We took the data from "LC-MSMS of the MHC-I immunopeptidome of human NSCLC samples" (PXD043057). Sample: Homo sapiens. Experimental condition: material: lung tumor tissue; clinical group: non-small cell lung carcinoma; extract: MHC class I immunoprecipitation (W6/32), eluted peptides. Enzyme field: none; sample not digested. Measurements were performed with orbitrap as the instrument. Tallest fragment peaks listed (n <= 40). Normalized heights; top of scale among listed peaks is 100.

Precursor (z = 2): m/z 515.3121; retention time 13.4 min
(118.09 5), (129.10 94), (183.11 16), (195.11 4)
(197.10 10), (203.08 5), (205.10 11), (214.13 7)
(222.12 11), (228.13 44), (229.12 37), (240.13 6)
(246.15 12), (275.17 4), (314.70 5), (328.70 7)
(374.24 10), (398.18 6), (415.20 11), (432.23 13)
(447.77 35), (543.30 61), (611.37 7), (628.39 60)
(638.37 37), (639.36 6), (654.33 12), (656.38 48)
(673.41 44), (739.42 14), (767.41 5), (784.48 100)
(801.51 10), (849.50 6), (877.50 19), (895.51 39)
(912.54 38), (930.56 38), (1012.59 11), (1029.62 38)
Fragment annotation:
y1	118.09
y2	246.15
y3	374.24
b2	214.13
b4	415.20
b5	543.30
b6	656.38
b6 2+	328.70
b7	784.48
b8	912.54
y2-H2O	228.13
y2-NH3	229.12
b2-NH3	197.10
b4-NH3	398.18
b6-H2O	638.37
b6-NH3	639.36
b8-NH3	895.51
b8-H2O 2+	447.77
a6	628.39
parent	1029.62
Candidate peptides:
1. GRNSKIKQV	0.99
Elemental formula: C43H80N16O13
Error: +0.6 ppm
Intensity explained: 65%
Source protein: Nesprin-2 (SYNE2, Q8WXH0)
Protein positions: 1886-1894
Precursor neutral mass: 1028.610 Da